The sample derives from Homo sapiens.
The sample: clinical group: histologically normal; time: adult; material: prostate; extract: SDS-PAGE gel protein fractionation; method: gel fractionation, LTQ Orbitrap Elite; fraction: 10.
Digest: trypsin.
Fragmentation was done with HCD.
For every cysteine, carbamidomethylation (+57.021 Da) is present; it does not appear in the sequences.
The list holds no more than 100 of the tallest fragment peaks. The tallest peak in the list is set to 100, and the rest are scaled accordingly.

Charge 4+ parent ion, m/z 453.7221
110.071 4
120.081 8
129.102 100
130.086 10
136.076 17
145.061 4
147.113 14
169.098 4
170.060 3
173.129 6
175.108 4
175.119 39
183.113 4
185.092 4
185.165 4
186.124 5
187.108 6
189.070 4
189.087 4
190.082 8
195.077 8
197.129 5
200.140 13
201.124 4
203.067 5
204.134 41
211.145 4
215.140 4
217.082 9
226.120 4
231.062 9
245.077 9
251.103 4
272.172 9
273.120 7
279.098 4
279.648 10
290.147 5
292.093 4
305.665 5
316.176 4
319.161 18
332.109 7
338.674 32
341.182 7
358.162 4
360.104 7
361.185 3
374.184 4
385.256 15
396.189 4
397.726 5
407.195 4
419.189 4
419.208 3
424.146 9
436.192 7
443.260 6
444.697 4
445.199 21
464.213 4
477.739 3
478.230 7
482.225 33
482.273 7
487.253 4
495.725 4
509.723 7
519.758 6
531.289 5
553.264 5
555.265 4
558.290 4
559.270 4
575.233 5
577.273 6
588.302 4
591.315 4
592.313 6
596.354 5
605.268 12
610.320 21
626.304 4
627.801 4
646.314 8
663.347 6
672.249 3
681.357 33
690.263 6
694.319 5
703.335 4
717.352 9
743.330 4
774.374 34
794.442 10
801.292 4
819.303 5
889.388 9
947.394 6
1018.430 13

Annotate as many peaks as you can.
y1-H2O (129.10) | y2 (204.13) | y6 (681.36) | y4 (482.23) | b8^2 (445.20) | y5 (610.32) | y3 (319.16) | imm Y (136.08) | y1 (147.11) | b2 (200.14) | b9 (1018.43) | y7 (794.44) | b5^2 (279.65) | y1-NH3 (130.09) | int DE (245.08) | int DD (231.06) | int DT (217.08) | b8 (889.39) | int AKYD (478.23) | int DDT (332.11) | int DDE (360.10) | y6^2 (341.18) | b8-H2O^2 (436.19) | b9^2 (509.72) | y10^2 (577.27) | y9^2 (519.76) | y6-H2O (663.35) | b4 (443.26) | y5-H2O (592.31) | y2-NH3 (187.11) | y2-H2O (186.12) | y7^2 (397.73) | y5^2 (305.67) | int DD-CO (203.07) | b5 (558.29) | int DT-CO (189.09) | int YD (279.10) | int DEI (358.16) | int KKDD (487.25) | y11^2 (627.80) | y4-H2O (464.21) | int YD-CO (251.10) | b2-NH3 (183.11) | int KYD (407.20)

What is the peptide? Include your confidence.
AKKDDTDDEIAKYDGK
Reliability: 0.99

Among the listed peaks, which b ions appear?
b2, b4, b5, b8 and b9.

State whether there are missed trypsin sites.
3 missed, following K2, K3 and K12.

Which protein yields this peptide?
Calnexin (CANX, P27824), residues 88 to 103.

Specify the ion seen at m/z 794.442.
The peak at m/z 794.442 is the ion y7, which here means the last 7 residues (IAKYDGK), charge 1+.